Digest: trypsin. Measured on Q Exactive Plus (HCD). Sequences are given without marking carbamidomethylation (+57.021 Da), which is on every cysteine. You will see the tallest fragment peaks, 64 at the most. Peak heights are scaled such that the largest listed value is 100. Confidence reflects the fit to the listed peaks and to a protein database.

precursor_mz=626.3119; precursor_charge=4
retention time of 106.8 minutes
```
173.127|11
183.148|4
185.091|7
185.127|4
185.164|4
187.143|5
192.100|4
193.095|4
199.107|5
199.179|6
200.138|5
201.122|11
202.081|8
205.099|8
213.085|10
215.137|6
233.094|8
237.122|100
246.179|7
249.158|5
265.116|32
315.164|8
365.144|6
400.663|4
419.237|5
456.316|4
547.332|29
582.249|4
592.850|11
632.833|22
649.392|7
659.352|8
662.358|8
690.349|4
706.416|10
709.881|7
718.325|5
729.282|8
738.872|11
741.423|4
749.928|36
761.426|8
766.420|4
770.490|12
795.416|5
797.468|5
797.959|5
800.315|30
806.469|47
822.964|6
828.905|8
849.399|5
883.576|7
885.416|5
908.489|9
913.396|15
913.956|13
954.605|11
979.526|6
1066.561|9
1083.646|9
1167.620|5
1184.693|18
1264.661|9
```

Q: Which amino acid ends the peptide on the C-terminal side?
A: Lysine, symbol K.

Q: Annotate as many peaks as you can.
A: 547.332 = y(4); 662.358 = y(5) +D; 761.426 = y(6) +V; 908.489 = y(7) +F; 979.526 = y(8) +A; 1066.561 = y(9) +S; 1167.620 = y(10) +T; 1264.661 = y(11) +P; 632.833 = y(11)^2; 690.349 = y(12)^2 +D; 738.872 = y(13)^2 +P; 795.416 = y(14)^2 +L; 582.249 = b(5); 729.282 = b(6) +M(+15.99); 365.144 = b(6)^2; 800.315 = b(7) +A; 400.663 = b(7)^2; 913.396 = b(8) +L; 849.399 = b(8)-CH4SO

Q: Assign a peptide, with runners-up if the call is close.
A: IHESDM(+15.99)ALLPDPTSAFVDPFRK
Est. probability: 99%